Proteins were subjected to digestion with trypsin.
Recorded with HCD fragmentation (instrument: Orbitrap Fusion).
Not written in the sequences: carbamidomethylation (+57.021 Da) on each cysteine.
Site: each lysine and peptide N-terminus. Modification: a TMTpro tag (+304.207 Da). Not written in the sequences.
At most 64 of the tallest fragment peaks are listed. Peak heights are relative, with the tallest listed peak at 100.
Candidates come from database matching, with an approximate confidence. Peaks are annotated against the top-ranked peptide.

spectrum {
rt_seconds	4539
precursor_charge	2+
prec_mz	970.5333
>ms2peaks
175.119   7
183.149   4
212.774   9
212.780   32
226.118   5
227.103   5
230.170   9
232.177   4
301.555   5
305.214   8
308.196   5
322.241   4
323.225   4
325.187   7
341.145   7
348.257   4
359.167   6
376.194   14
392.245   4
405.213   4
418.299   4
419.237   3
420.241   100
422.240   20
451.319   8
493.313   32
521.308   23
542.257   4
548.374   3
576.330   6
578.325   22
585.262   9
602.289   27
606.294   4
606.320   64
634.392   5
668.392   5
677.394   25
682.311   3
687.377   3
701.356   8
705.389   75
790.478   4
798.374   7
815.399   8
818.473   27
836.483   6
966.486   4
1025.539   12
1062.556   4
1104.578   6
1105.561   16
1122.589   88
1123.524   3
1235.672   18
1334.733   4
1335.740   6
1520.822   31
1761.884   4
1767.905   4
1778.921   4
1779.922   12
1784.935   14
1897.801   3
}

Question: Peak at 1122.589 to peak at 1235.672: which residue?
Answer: It works out to 113.083, which fits leucine or isoleucine (L/I) (residue mass 113.084).

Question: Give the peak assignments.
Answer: 175.12 = y1+ +R | 376.19 = y3+ +NS | 602.29 = y5+ +PE | 701.36 = y6+ +V | 815.40 = y7+ +N | 1025.54 = y9+ +PI | 1122.59 = y10+ +P | 1235.67 = y11+ +I | 1334.73 = y12+ +V | 1520.82 = y13+ +W | 420.24 = b1+ +D | 606.32 = b2+ +W | 705.39 = b3+ +V | 818.47 = b4+ +I | 359.17 = y3-NH3+ | 585.26 = y5-NH3+ | 798.37 = y7-NH3+ | 1104.58 = y10-H2O+ | 1105.56 = y10-NH3+ | 687.38 = b3-H2O+ | 392.25 = a1+ | 578.33 = a2+ | 677.39 = a3+ | 790.48 = a4+ | 227.10 = PE internal | 308.20 = IPP internal | 325.19 = PIN internal | 341.15 = PEN internal | 422.24 = PPIN internal | 521.31 = PPINV internal | 305.21 = intact tag | 1335.74 = y12+ iso1

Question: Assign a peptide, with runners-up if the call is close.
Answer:
1. DWVIPPINVPENSR (prob. 0.99)

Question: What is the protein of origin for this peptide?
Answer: Cadherin-4 (Cdh4, A0A0G2K728), residues 170 to 183.

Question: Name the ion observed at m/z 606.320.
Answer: Identity of m/z 606.320: b2+ - the first 2 residues (DW), charge 1+.

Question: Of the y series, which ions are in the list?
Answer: y1, y3, y5, y6, y7, y9, y10, y11, y12 and y13.